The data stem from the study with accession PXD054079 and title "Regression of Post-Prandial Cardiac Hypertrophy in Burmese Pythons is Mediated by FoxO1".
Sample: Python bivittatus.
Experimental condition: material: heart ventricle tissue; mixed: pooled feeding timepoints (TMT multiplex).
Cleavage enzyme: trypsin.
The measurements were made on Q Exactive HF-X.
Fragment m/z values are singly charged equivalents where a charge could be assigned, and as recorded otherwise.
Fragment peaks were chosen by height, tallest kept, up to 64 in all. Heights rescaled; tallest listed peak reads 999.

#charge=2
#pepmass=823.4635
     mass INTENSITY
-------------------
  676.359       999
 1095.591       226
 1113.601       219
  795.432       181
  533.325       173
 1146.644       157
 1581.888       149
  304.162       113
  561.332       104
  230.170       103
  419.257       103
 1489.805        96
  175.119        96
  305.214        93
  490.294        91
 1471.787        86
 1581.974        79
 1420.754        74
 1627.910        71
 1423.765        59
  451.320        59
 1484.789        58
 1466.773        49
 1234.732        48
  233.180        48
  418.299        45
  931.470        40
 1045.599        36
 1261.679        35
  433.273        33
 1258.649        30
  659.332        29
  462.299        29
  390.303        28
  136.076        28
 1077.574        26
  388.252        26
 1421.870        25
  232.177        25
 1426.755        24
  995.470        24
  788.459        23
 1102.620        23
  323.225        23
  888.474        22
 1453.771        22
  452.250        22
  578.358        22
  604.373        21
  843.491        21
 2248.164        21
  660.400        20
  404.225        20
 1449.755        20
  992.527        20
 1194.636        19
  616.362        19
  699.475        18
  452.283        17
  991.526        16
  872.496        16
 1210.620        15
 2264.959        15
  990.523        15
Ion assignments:
  175.119 y(1)
  404.225 y(3)
  872.496 y(7)
  1113.601 y(9)
  418.299 b(1)
  533.325 b(2)
  888.474 b(5)
  1095.591 y(9)-H2O
  1210.620 y(10)-H2O
  390.303 a(1)
  305.214 tag ion
Best match: [+304.2071]-IDP[+15.9949]QNLQIQTR
Estimated confidence: 75%